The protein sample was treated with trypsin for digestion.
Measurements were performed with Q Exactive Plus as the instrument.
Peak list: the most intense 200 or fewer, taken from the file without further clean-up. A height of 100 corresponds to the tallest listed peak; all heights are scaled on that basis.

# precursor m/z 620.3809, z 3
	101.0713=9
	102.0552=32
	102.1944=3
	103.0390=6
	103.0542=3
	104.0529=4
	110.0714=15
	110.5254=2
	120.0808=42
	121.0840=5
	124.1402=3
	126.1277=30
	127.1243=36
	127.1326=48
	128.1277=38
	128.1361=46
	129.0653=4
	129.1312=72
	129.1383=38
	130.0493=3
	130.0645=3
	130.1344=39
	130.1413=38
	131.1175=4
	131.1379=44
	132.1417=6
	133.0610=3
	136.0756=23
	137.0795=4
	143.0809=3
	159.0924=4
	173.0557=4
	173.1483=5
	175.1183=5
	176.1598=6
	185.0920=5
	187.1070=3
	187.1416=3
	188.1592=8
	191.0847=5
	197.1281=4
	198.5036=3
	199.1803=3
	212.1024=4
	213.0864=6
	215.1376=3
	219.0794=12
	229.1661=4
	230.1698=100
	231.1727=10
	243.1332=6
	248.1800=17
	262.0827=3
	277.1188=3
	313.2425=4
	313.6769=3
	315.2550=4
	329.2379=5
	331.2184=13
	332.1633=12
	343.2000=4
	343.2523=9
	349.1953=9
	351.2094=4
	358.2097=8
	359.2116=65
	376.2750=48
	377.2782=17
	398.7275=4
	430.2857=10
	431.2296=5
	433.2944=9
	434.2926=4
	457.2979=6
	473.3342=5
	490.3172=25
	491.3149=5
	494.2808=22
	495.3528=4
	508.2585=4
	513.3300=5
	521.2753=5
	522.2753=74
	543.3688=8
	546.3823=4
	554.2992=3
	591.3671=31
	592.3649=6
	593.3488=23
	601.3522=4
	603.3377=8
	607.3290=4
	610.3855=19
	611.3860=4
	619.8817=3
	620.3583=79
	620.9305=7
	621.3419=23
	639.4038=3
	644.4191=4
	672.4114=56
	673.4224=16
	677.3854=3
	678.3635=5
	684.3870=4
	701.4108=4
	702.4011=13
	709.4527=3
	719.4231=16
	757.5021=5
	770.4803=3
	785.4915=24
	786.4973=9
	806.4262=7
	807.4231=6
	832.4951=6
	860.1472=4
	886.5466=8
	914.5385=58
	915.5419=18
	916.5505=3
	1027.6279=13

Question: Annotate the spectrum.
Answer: 376.28 is y1 +K(+229.16), 490.32 is y2 +N, 591.37 is y3 +T, 719.42 is y4 +Q, 343.25 is b1 +(+229.16)-L, 430.29 is b2 +S, 543.37 is b3 +L, 672.41 is b4 +E, 785.49 is b5 +I, 914.54 is b6 +E, 1027.63 is b7 +I, 701.41 is y4-18, 702.40 is y4-17, 351.21 is y4-18^2+, 315.26 is a1, 644.42 is a4, 757.50 is a5, 886.55 is a6, 101.07 is Imm-Q, 102.06 is Imm-E, 230.17 is intact tag, 126.13 is reporter, 127.12 is reporter, 127.13 is reporter, 128.13 is reporter, 128.14 is reporter, 129.13 is reporter, 129.14 is reporter, 130.13 is reporter, 130.14 is reporter, 131.14 is reporter, 132.14 is reporter 13C, 231.17 is intact tag 13C, 377.28 is y1 13C, 592.36 is y3 13C, 786.50 is b5 13C, 915.54 is b6 13C, 916.55 is b6 13C2

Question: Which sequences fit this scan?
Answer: (+229.16)-LSLEIEILQTNK(+229.16) [0.99]

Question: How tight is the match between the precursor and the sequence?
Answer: That is an error of +1.5 ppm, since the calculated m/z is 620.3800.

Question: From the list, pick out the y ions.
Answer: y1, y2, y3 and y4.